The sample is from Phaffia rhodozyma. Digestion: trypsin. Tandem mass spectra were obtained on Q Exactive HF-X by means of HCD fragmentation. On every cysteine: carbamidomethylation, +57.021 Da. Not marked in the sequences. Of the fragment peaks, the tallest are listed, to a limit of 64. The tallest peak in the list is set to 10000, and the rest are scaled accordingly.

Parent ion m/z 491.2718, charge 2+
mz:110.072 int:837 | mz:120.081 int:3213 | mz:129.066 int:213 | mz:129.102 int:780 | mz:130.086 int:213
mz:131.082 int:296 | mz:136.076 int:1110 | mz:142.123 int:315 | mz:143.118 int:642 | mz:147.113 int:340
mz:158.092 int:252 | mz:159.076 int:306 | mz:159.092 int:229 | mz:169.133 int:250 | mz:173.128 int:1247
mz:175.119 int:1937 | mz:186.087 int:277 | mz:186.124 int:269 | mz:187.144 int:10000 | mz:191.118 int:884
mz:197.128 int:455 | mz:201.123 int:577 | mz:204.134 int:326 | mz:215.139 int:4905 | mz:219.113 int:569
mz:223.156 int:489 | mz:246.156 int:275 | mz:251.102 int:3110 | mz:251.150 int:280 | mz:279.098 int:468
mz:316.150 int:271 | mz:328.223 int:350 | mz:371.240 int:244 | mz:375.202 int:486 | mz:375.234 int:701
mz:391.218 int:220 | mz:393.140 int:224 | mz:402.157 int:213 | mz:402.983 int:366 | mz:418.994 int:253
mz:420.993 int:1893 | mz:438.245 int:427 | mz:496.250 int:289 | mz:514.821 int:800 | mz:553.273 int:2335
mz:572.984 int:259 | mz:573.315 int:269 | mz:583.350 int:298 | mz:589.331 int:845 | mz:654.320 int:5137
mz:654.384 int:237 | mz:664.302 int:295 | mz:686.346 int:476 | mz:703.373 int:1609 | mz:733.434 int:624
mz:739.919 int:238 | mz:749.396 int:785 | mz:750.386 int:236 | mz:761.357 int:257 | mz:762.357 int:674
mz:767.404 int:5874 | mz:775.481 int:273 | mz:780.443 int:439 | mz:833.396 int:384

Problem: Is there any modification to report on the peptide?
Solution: No reportable modification.

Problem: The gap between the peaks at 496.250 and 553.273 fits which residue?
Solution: The gap is 57.023, which matches glycine (G), residue mass 57.021.

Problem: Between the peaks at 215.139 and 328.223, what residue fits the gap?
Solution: The match is leucine or isoleucine (L/I): gap 113.084, residue mass 113.084.

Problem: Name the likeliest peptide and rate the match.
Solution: TLLTGSYAR
Assignment confidence: very high

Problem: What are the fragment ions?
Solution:
131.082: internal-TG-CO
136.076: Y immonium
158.092: y1-NH3
159.076: internal-TG
175.119: y1
187.144: a2
197.128: b2-H2O
215.139: b2
246.156: y2
251.102: internal-SY
328.223: b3
375.202: y7-H2O++
496.250: y4
553.273: y5
654.320: y6
749.396: y7-H2O
767.404: y7

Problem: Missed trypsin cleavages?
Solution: None were missed.

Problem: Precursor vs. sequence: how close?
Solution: The calculated m/z is 491.2718, so the error is 0.0 ppm.

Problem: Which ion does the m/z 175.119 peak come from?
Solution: m/z 175.119 is assigned as y1, that is, the last residue (R), charge 1+.